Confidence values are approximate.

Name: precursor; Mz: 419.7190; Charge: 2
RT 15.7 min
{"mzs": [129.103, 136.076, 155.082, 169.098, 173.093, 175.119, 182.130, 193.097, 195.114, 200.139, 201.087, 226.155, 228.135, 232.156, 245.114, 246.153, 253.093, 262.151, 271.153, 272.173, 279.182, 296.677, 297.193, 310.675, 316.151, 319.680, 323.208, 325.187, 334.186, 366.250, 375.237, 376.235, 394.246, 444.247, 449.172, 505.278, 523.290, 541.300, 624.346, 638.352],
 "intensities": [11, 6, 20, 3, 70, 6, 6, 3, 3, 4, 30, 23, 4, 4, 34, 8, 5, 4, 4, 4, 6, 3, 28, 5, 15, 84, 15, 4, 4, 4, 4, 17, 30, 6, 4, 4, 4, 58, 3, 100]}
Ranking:
1) AEPPKAPE (98%)
Mass error: +0.3 ppm | Explained intensity: 81% | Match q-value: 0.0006 | Protein match: Brain acid soluble protein 1 (BASP1, P80723) | Measured neutral mass: 837.423 Da | Peptide ends: one end was not made by the enzyme
Fragment annotation:
m/z 169.098: int. AP
m/z 173.093: a2
m/z 195.114: int. PP
m/z 200.139: int. KA
m/z 201.087: b2
m/z 226.155: int. PK
m/z 245.114: y2
m/z 262.151: b5++
m/z 271.153: y5++
m/z 297.193: int. PKA
m/z 310.675: y6-H2O++
m/z 316.151: y3
m/z 319.680: y6++
m/z 323.208: int. PPK
m/z 394.246: int. PPKA
m/z 444.247: y4
m/z 505.278: b5-H2O
m/z 523.290: b5
m/z 541.300: y5
m/z 638.352: y6

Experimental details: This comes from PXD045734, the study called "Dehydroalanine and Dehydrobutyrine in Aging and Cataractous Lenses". Species of origin: Homo sapiens. Experimental condition: material: lens fiber cells; extract: urea-insoluble fraction. Protein digestion was performed with trypsin. Which instrument and fragmentation? Q Exactive and HCD.